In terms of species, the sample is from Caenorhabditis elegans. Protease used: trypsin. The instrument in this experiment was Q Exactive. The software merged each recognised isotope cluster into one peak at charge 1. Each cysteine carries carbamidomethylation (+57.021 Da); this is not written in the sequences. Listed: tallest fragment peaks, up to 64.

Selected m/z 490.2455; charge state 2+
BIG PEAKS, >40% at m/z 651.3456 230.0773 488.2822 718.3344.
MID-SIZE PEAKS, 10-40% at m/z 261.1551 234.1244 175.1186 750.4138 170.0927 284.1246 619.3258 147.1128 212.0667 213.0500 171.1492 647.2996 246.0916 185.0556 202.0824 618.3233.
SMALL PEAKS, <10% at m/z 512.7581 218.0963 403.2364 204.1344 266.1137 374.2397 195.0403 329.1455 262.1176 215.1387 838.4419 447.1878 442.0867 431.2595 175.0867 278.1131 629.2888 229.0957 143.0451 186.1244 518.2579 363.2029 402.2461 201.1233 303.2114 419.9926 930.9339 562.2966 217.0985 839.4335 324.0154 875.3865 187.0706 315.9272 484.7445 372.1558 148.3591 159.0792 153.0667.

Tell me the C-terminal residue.
Lysine, written K.

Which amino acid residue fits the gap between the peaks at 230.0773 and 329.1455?
Peak-to-peak difference 99.0682; matches valine (V), residue mass 99.0684.

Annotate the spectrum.
147.11 [y1], 186.12 [y2-H2O], 202.08 [a2], 204.13 [y2], 212.07 [b2-H2O], 213.05 [b2-NH3], 230.08 [b2], 261.16 [y3], 278.11 [internal YGG], 329.15 [b3], 374.24 [y4], 431.26 [y5], 488.28 [y6], 651.35 [y7], 750.41 [y8]

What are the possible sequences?
1) DNVYGGIGGK [firm, 99%]

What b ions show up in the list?
b2 and b3.